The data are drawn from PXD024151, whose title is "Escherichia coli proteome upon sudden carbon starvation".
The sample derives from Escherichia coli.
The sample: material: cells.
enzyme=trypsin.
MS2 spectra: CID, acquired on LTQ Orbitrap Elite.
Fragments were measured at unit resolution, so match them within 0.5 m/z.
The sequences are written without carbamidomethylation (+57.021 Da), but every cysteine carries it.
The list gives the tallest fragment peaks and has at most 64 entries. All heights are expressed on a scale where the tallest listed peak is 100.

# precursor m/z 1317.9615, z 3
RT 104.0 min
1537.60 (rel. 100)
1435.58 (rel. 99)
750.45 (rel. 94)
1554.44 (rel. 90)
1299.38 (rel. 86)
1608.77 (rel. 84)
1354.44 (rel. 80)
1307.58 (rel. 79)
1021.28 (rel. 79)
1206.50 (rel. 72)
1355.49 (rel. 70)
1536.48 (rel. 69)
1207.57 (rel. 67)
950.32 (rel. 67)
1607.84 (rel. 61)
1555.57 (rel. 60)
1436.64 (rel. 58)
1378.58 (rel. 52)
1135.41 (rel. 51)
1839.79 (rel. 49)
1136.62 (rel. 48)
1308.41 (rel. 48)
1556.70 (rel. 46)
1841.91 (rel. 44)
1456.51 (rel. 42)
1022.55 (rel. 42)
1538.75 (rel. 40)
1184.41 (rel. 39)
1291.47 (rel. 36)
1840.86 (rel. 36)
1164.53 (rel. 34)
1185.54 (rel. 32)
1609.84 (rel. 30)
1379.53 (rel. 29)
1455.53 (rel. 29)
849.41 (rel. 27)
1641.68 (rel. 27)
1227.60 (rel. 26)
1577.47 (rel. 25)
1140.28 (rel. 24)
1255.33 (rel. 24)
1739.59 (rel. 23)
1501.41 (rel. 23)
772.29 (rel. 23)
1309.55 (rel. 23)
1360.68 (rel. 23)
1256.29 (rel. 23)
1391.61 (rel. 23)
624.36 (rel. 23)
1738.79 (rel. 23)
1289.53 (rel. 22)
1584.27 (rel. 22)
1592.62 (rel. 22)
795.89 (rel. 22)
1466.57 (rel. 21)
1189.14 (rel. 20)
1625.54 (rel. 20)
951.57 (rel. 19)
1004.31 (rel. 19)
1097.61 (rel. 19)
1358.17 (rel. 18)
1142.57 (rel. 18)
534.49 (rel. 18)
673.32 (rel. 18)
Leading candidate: ITGGDNDGKYYAVTVANDGTVTMATGATANATVTDANTTK at M+1
Match confidence: very low, 30%
Other candidates: ITGGDN(deam)DGKYYAVTVANDGTVTMATGATANATVTDANTTK - very low, 15%; ITGGDNDGKYYAVTVAN(deam)DGTVTMATGATANATVTDANTTK - very low, 15%; something unlisted - low, 40%
Neutral mass: 3950.863 Da (M+1 peak)
Assignments for the leading candidate:
673.32 b7
750.45 y7
849.41 y8
950.32 y9
1004.31 b10-NH3 or y10-NH3
1021.28 y10 or b10
1135.41 y11
1184.41 b11
1185.54 b11 13C
1206.50 y12
1207.57 y12 13C
1255.33 b12
1256.29 b12 13C
1289.53 y13-H2O
1299.38 y27 2+
1307.58 y13
1308.41 y13 13C
1354.44 b13
1355.49 b13 13C
1360.68 y14-H2O
1378.58 y14
1379.53 y14 13C
1435.58 y15
1436.64 y15 13C
1455.53 b14
1501.41 b31 2+
1536.48 y16
1554.44 b15
1555.57 b15 13C
1592.62 b33-NH3 2+ or b33-H2O 2+
1607.84 y17
1625.54 b16
1738.79 y18
1839.79 y19
1840.86 y19 13C